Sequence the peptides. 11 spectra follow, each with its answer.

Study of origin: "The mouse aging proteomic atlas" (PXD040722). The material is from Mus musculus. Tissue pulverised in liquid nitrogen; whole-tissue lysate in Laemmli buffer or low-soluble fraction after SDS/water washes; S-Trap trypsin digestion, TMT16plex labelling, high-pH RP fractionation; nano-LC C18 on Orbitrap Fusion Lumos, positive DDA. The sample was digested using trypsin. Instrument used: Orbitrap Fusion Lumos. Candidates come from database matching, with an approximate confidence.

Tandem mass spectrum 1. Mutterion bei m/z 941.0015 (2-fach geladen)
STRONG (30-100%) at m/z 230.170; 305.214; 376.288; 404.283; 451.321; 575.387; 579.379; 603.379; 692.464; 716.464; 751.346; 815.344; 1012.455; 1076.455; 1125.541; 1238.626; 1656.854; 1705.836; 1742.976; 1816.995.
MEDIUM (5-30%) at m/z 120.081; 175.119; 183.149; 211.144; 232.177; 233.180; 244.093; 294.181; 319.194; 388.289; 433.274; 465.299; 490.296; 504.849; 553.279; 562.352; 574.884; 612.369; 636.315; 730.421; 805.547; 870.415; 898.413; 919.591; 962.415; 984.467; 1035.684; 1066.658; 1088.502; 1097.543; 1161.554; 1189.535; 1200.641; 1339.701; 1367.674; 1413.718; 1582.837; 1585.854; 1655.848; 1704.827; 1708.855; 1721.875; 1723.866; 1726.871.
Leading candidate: [+304.2071]-VC[+45.9877]M[+15.9949]DFNIIQK[+304.2071] (90%)
Organism: Mus musculus
Neutral mass: 1879.988 Da
Peak annotations: 404.28 b1, 451.32 y1, 1012.46 b6-CH4SO, 692.46 y3, 305.21 cleaved tag, 579.38 y2, 751.35 b4-CH4SO, 1125.54 b7-CH4SO, 1076.46 b6, 376.29 a1, 815.34 b4, 1238.63 b8-CH4SO, 553.28 b2, 1189.54 b7, 1066.66 y6, 562.35 y2-NH3, 919.59 y5, 1413.72 y9-CH4SO, 898.41 b5-CH4SO, 805.55 y4, 120.08 imm(F), 636.32 b3-CH4SO, 962.42 b5

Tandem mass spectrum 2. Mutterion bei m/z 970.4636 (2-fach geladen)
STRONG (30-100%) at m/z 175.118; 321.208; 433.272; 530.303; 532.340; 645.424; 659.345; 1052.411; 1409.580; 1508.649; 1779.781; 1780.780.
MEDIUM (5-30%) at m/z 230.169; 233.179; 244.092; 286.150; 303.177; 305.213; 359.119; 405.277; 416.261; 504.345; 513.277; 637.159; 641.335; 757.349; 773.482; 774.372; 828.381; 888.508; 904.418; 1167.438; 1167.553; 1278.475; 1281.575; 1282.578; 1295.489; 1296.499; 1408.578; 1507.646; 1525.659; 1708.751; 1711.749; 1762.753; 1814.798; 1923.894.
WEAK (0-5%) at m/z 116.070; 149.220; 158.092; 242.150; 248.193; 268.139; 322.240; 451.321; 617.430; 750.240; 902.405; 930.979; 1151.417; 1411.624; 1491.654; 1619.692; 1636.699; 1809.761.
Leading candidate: [+304.2071]-QVIQDC[+45.9877]EDENIQR (90%)
Organism: Mus musculus
Neutral mass: 1938.913 Da
Peak annotations: 433.27 b1, 659.35 y5, 532.34 b2, 175.12 y1, 1052.41 y8, 530.30 y4, 645.42 b3, 405.28 a1, 305.21 cleaved tag, 774.37 y6, 888.51 b5, 286.15 y2-NH3, 504.35 a2, 773.48 b4, 303.18 y2, 513.28 y4-NH3, 1278.48 y10-NH3, 416.26 y3, 1408.58 y11, 1167.44 y9, 244.09 internal QD, 1507.65 y12, 1295.49 y10, 359.12 internal DEN, 1281.58 b8, 757.35 y6-NH3, 641.34 y5-H2O, 242.15 internal IQ, 158.09 y1-NH3, 617.43 a3

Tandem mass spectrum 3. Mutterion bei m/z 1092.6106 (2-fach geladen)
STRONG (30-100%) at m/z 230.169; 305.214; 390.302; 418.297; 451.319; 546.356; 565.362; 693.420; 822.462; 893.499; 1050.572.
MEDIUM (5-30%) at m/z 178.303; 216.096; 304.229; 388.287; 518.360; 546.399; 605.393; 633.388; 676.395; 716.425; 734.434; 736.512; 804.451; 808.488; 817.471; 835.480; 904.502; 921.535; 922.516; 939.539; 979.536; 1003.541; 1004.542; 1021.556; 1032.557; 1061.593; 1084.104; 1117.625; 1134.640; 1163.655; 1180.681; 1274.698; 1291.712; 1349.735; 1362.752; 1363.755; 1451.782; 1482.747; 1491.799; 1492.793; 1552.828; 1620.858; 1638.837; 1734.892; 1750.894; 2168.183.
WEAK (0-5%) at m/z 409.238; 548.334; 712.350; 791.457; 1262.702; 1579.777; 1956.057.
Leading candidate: (tmtpro)-LQSTTSQLQAEQNK(tmtpro) (99%)
Theoretical neutral mass: 2183.2043 Da
Explained intensity: 74%
Cleavages seen: 13 of 13
Organism: Mus musculus
Neutral mass: 2183.207 Da
Peak annotations: 418.30 b1, 305.21 cleaved tag, 451.32 y1, 546.36 b2, 565.36 y2, 893.50 y5, 390.30 a1, 693.42 y3, 1050.57 b7, 822.46 y4, 1163.66 b8, 734.43 b4, 633.39 b3, 835.48 b5, 1134.64 y7, 1021.56 y6, 1291.71 b9, 922.52 b6, 676.40 y3-NH3, 1032.56 b7-H2O, 904.50 b6-H2O, 716.43 b4-H2O, 518.36 a2, 1620.86 y12-H2O, 817.47 b5-H2O, 605.39 a3, 1362.75 b10, 1003.54 y6-H2O, 1274.70 b9-NH3, 1349.74 y9, 1491.80 b11, 804.45 y4-H2O, 216.10 internal QS, 1262.70 y8, 548.33 y2-NH3

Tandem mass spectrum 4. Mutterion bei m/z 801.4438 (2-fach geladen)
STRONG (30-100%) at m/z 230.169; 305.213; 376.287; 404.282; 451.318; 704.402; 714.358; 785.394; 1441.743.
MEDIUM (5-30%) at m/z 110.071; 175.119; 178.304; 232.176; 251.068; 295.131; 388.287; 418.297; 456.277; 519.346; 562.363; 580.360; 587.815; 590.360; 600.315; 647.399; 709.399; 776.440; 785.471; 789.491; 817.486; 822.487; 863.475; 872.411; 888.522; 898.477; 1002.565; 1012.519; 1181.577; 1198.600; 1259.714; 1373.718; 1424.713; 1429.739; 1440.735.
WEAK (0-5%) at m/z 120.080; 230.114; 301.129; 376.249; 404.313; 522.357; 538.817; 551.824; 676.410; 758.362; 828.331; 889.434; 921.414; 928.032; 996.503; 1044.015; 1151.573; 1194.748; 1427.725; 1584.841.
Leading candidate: [+304.2071]-VWNLANC[+45.9877]K[+304.2071] (90%)
Organism: Mus musculus
Neutral mass: 1600.873 Da
Peak annotations: 404.28 b1, 305.21 cleaved tag, 704.40 b3, 376.29 a1, 451.32 y1, 785.39 y4, 714.36 y3, 1198.60 y7, 888.52 b5, 817.49 b4, 590.36 b2, 898.48 y5, 600.32 y2, 1012.52 y6, 1002.57 b6, 789.49 a4, 1181.58 y7-NH3, 562.36 a2, 676.41 a3, 301.13 internal WN

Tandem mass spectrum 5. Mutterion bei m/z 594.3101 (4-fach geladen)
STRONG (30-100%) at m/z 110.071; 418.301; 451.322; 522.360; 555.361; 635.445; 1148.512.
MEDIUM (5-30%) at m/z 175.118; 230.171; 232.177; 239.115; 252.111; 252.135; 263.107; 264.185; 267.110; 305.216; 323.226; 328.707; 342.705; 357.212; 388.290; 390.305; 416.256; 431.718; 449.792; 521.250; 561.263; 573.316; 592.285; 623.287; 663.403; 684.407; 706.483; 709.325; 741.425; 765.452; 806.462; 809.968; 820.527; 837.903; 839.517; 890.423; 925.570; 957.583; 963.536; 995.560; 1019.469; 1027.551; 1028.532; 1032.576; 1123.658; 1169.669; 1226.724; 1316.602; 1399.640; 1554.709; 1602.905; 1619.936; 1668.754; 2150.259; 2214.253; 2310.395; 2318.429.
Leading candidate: [+304.2071]-IHEGC[+45.9877]EEPATHNALAK[+304.2071] (90%)
Neutral mass: 2373.211 Da
Peak annotations: 110.07 imm(H), 555.36 b2, 451.32 y1, 522.36 y2, 418.30 b1, 1148.51 b7, 635.45 y3, 820.53 y5, 1019.47 b6, 342.71 b3 2+, 305.22 cleaved tag, 706.48 y4, 741.43 b4, 1399.64 b10-H2O, 1668.75 b12, 890.42 b5, 623.29 b8 2+, 1316.60 b9, 267.11 internal HE, 390.31 a1, 521.25 internal PATHN, 684.41 b3, 1226.72 y9, 709.33 b10 2+, 239.12 internal TH, 252.11 internal HN, 1554.71 b11, 592.29 internal PATHNA, 957.58 y6

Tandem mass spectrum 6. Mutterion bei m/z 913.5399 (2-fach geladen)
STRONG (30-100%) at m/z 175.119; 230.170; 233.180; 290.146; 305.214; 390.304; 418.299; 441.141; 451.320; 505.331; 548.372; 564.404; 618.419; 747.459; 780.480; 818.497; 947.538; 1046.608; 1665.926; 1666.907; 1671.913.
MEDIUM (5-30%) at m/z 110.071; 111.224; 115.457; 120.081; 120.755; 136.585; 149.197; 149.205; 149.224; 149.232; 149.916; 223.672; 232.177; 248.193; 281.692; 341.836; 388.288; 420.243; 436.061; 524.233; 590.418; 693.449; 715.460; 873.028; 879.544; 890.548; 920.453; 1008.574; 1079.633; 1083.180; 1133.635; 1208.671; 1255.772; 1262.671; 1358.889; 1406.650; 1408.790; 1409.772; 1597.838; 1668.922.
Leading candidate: (tmtpro)-LSLEAEVSELK(tmtpro) (99%)
Theoretical neutral mass: 1825.0694 Da
Explained intensity: 47%
Cleavages seen: 10 of 10
Organism: Mus musculus
Neutral mass: 1825.065 Da
Peak annotations: 947.54 b6, 451.32 y1, 418.30 b1, 564.40 y2, 305.21 cleaved tag, 747.46 b4, 505.33 b2, 780.48 y4, 818.50 b5, 390.30 a1, 1046.61 b7, 618.42 b3, 879.54 y5, 1079.63 y7, 1133.64 b8, 1408.79 y10, 693.45 y3, 1262.67 b9, 1208.67 y8, 590.42 a3

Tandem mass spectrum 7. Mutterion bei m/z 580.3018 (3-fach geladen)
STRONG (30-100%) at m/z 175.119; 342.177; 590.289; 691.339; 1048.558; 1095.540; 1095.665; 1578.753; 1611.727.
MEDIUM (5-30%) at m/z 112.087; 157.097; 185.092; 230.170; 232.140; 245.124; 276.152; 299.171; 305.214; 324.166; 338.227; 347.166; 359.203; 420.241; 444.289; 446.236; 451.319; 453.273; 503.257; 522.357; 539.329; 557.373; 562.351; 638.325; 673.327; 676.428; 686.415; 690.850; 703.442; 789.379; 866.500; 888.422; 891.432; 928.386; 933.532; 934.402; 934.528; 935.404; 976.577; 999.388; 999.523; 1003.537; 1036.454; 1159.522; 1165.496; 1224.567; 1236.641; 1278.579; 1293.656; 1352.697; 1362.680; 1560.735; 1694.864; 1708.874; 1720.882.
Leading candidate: (tmtpro)-RLETEDTSGSPSR (99%)
Theoretical neutral mass: 1737.8818 Da
Explained intensity: 51%
Cleavages seen: 11 of 12
Organism: Mus musculus
Neutral mass: 1737.884 Da
Peak annotations: 691.34 y7, 175.12 y1, 1048.56 b6, 342.18 y3-NH3, 590.29 y6, 935.40 y9, 690.85 b10 2+, 1036.45 y10, 1293.66 b9, 503.26 y5, 1278.58 y12, 359.20 y3, 1362.68 b10-H2O, 305.21 cleaved tag, 557.37 b2-NH3, 686.42 b3-NH3, 703.44 b3, 185.09 internal SP, 1165.50 y11, 112.09 imm(R-NH3), 673.33 y7-H2O, 933.53 b5, 245.12 y2-NH3, 1236.64 b8, 157.10 internal SP-CO, 638.33 b9-H2O 2+, 446.24 y4

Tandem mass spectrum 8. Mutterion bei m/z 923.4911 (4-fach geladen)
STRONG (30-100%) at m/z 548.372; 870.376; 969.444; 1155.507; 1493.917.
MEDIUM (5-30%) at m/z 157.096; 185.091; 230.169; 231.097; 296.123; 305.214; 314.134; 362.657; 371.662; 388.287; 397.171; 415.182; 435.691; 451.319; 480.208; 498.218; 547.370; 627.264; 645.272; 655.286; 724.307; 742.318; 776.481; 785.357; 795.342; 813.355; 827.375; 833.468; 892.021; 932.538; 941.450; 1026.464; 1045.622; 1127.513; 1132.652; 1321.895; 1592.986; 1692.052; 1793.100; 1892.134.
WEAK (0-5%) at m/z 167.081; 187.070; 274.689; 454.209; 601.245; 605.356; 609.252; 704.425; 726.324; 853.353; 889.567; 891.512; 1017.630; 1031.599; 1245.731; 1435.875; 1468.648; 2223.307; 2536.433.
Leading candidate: [+304.2071]-C[+45.9877]SNSAGVGEPSETTEVTVVGDK[+304.2071]LDIPK[+304.2071] (90%)
Organism: Mus musculus
Neutral mass: 3689.935 Da
Peak annotations: 548.37 y2, 1155.51 b9, 870.38 b6, 969.44 b7, 1493.92 y8, 1592.99 y9, 813.36 b5, 1793.10 y11, 1026.46 b8, 742.32 b4, 314.13 internal EPS, 296.12 internal EPS-H2O, 451.32 y1, 655.29 b3, 1127.51 a9, 776.48 y4, 1692.05 y10, 415.18 internal PSET, 185.09 internal PS, 724.31 b4-H2O, 305.21 cleaved tag, 941.45 a7, 645.27 internal PSETTE, 785.36 a5, 157.10 internal GV, 795.34 b5-H2O, 231.10 internal ET, 454.21 b1, 187.07 internal GE, 853.35 b6-NH3, 704.43 internal VGDK[+304.2071], 274.69 y2 2+, 167.08 internal PS-H2O, 1468.65 b12, 889.57 y5, 605.36 internal GDK[+304.2071], 2223.31 y15, 2536.43 y18

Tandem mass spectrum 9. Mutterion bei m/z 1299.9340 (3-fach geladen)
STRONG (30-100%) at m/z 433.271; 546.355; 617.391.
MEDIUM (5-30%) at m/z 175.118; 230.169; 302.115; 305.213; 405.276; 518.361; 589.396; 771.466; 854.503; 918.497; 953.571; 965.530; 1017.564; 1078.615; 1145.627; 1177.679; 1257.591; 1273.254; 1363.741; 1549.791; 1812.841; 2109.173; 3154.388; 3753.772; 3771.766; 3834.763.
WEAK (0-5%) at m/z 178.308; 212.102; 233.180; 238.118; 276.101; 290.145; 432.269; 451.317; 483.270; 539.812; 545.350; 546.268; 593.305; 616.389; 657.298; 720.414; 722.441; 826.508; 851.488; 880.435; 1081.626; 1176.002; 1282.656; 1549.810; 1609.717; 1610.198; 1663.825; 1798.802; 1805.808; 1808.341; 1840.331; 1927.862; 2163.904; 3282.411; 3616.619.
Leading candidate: [+304.2071]-QLAPGM[+15.9949]VQQM[+15.9949]QSVC[+45.9877]SDC[+45.9877]NGEGEVINEK[+304.2071]DR (90%)
Organism: Mus musculus
Neutral mass: 3896.780 Da
Peak annotations: 617.39 b3, 546.36 b2, 433.27 b1, 1363.74 y9, 175.12 y1, 1078.62 y6, 965.53 y5, 918.50 b6, 1812.84 y13, 518.36 a2, 1017.56 b7, 405.28 a1, 1177.68 y7, 771.47 b5, 589.40 a3, 302.12 internal PGM[+15.9949], 854.50 b6-CH4SO, 305.21 cleaved tag, 953.57 b7-CH4SO, 1145.63 b8, 851.49 y4, 722.44 y3, 1081.63 b8-CH4SO, 657.30 internal PGM[+15.9949]VQQ, 483.27 y5 2+, 290.15 y2, 2163.90 y16, 1927.86 y14, 276.10 internal QM[+15.9949], 539.81 y6 2+, 1549.81 y11

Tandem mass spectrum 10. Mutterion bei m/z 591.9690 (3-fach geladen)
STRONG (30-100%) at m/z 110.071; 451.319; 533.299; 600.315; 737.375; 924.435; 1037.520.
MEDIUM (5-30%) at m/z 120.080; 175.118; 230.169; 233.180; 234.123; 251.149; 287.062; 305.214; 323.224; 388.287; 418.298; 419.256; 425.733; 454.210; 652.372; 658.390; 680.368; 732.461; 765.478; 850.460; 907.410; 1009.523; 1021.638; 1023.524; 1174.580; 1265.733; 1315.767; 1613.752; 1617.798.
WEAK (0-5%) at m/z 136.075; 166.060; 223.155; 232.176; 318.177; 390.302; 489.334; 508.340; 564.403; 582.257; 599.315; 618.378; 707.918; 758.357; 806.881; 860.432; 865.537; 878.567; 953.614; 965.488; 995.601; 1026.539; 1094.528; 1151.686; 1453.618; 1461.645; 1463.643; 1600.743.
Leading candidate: [+304.2071]-NNFEDLHC[+45.9877]K[+304.2071] (90%)
Organism: Mus musculus
Neutral mass: 1772.885 Da
Peak annotations: 600.32 y2, 924.44 b5, 737.38 y3, 110.07 imm(H), 451.32 y1, 533.30 b2, 1037.52 b6, 120.08 imm(F), 680.37 b3, 305.21 cleaved tag, 419.26 b1, 251.15 internal LH, 1174.58 b7, 1009.52 a6, 287.06 internal HC[+45.9877], 425.73 y4 2+, 652.37 a3, 907.41 b5-NH3, 850.46 y4, 223.16 internal LH-CO, 965.49 y5, 1094.53 y6

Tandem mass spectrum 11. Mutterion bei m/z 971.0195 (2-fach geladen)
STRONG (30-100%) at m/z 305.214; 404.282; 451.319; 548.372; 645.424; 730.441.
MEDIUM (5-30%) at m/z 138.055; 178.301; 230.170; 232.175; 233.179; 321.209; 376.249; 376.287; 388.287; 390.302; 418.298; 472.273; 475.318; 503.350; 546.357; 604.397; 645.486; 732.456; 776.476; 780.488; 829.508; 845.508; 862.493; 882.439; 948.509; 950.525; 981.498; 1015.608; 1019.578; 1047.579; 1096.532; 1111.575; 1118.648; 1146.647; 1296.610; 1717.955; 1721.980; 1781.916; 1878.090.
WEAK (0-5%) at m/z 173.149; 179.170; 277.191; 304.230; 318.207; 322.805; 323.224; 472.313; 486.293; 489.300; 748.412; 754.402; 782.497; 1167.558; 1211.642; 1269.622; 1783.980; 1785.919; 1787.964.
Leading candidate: [+304.2071]-VVTC[+45.9877]EVDAEPPK[+304.2071] (90%)
Organism: Mus musculus
Neutral mass: 1940.024 Da
Peak annotations: 645.42 y3, 305.21 cleaved tag, 548.37 y2, 404.28 b1, 451.32 y1, 503.35 b2, 376.29 a1, 882.44 b5, 1296.61 b9, 1096.53 b7, 604.40 b3, 845.51 y5, 981.50 b6